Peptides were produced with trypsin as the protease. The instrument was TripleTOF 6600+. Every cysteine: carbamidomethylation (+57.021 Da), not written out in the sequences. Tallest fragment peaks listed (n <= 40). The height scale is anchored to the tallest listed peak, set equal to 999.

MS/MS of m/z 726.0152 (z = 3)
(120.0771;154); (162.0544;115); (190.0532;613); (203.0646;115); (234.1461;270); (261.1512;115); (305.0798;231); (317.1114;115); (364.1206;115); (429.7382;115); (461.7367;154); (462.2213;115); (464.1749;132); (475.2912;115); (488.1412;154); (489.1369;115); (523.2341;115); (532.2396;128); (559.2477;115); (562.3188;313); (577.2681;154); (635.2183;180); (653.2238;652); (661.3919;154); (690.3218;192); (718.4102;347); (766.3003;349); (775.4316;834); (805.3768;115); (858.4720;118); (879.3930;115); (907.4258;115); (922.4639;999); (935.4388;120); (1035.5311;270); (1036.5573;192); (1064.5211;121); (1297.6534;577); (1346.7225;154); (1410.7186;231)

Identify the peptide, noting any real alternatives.
  [Acetyl]-M[Oxidation]DSNFLIDFLM[Oxidation]GGVSAAVSK: confident, 99%

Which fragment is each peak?
b1 = 190.05; internal DS = 203.06; y2 = 234.15; b2 = 305.08; internal DSN = 317.11; a3 = 364.12; y10-CH4SO++ = 429.74; y10++ = 461.74; internal DSNF = 464.17; y5 = 475.29; b4-H2O = 488.14; y6 = 562.32; b5-H2O = 635.22; b5 = 653.22; y7 = 661.39; y8 = 718.41; b6 = 766.30; y9 = 775.43; y10-CH4SO = 858.47; b7 = 879.39; y10 = 922.46; y13 = 1297.65; y14 = 1410.72

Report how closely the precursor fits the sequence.
Expected m/z 726.0149; deviation +0.4 ppm.

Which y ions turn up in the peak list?
y2, y5, y6, y7, y8, y9, y10, y13 and y14.

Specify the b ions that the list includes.
b1, b2, b5, b6 and b7.

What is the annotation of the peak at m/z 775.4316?
m/z 775.4316: y9, the last 9 residues (GGVSAAVSK), charge 1+.